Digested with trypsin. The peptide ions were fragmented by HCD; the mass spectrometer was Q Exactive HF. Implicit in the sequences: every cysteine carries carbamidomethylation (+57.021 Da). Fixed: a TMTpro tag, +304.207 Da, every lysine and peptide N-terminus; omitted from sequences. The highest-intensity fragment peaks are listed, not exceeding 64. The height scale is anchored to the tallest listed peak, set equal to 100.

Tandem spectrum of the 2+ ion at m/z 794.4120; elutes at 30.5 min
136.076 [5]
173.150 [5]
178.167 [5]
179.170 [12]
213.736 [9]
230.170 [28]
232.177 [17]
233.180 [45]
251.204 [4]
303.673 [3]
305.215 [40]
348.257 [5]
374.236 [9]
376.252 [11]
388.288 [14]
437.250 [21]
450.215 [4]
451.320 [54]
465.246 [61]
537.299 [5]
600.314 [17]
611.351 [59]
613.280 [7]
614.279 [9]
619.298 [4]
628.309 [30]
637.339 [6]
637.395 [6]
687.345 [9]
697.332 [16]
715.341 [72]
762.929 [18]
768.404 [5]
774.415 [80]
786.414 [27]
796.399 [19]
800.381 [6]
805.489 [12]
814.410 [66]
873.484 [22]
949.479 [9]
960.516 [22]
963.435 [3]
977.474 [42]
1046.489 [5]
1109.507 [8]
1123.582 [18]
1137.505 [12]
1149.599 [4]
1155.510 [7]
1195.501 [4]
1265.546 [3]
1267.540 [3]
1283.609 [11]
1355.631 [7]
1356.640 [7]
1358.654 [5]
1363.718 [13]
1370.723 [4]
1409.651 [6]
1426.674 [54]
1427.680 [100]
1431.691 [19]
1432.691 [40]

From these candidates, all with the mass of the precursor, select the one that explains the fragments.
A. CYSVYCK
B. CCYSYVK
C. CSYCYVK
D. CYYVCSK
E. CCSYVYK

Chosen: A (CYSVYCK). Matched b and y ions by option: 13 for A, 4 for B, 7 for C, 6 for D and 4 for E.

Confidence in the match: almost certain
Peaks accounted for: 774.415 = y3; 715.341 = b3; 814.410 = b4; 465.246 = b1; 611.351 = y2; 451.320 = y1; 977.474 = b5; 305.215 = intact tag; 628.309 = b2; 786.414 = a4; 873.484 = y4; 960.516 = y5; 437.250 = y4²⁺; 796.399 = b4-H2O; 1123.582 = y6; 600.314 = a2; 697.332 = b3-H2O; 1137.505 = b6; 687.345 = a3; 949.479 = a5; 1109.507 = a6; 136.076 = imm. Y